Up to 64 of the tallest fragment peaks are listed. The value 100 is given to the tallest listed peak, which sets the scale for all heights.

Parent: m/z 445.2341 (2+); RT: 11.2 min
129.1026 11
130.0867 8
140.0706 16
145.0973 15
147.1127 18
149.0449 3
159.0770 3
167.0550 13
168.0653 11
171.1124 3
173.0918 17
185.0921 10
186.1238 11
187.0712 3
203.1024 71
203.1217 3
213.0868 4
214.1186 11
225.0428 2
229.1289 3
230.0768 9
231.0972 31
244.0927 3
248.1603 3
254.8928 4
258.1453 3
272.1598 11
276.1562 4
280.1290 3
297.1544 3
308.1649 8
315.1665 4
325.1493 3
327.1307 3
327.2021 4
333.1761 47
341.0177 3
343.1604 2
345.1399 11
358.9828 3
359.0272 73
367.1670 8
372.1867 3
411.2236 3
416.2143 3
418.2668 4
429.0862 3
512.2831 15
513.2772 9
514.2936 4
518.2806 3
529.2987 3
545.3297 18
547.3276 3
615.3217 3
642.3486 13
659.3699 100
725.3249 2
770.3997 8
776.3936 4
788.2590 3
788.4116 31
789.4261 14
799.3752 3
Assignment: TQ(+0.98)NVLGEK (very high)
Elemental formula: C37H64N10O15
Calculated mass: 888.4553 Da
Precursor mass error: -1.8 ppm
Protein match: Small ribosomal subunit protein uS3 (RPS3, P23396)
Residues: 55-62
Organism: Homo sapiens
Residues whose order the peaks leave open: V4-L5
Fragment matches: y(1)-H2O = 129.1026, y(1)-NH3 = 130.0867, y(1) = 147.1127, internal GE-CO = 159.0770, internal LG = 171.1124, internal NV-CO = 186.1238, internal GE = 187.0712, a(2) = 203.1024, b(2)-H2O = 213.0868, internal NV = 214.1186, b(2) = 231.0972, internal Q(+0.98)N = 244.0927, y(2)-H2O = 258.1453, y(2) = 276.1562, y(3)-H2O = 315.1665, b(3)-H2O = 327.1307, internal NVL = 327.2021, y(3) = 333.1761, internal Q(+0.98)NV = 343.1604, b(3) = 345.1399, y(5) = 545.3297, y(6)-NH3 = 642.3486, y(6) = 659.3699, y(7)-H2O = 770.3997, y(7) = 788.4116

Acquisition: Species: Homo sapiens. Sample conditions: run type: fraction series; strain: HEK293; material: cells; fraction: 14. The enzyme used for digestion was trypsin. Fragmentation method: HCD.